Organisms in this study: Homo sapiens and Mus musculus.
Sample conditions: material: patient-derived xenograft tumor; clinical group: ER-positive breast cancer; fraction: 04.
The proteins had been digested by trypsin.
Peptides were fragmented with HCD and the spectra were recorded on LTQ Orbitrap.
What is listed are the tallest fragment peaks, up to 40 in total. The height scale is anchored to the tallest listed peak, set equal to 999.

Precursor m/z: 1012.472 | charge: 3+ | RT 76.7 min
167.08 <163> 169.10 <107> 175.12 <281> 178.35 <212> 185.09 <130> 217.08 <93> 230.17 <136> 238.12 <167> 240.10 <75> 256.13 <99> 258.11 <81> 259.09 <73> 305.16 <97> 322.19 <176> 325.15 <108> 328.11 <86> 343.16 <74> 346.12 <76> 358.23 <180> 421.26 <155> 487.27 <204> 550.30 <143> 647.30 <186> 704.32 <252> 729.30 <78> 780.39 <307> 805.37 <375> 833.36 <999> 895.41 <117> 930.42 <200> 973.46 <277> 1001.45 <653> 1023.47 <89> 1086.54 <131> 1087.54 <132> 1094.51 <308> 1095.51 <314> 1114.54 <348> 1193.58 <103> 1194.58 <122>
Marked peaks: 167.08 = int(PS-H2O), 169.10 = int(PA), 175.12 = y1, 185.09 = int(PS), 217.08 = int(SE), 230.17 = intact tag, 238.12 = int(PSA-H2O), 240.10 = int(EQ-H2O), 256.13 = int(PSA), 258.11 = int(EQ), 259.09 = int(EE), 305.16 = y2-NH3, 322.19 = y2, 328.11 = int(SEE-H2O), 343.16 = int(PSAS), 346.12 = int(SEE), 358.23 = b1, 421.26 = y3, 487.27 = b2, 550.30 = y4, 647.30 = b3, 704.32 = b4, 780.39 = y6, 805.37 = a5, 833.36 = b5, 895.41 = y7, 930.42 = b6, 973.46 = a7, 1001.45 = b7, 1023.47 = y8, 1086.54 = a8, 1087.54 = a8 isotope, 1094.51 = y9, 1095.51 = y9 isotope, 1114.54 = b8, 1193.58 = y10, 1194.58 = y10 isotope
Peptide matches:
  [+229.1629]-QEC[+57.0215]GEPALPSASEEQVAQDTEEVFR | 0.99
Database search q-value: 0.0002
Species: Homo sapiens
Order not fixed by the main ion series: P9-Q15, T20-E21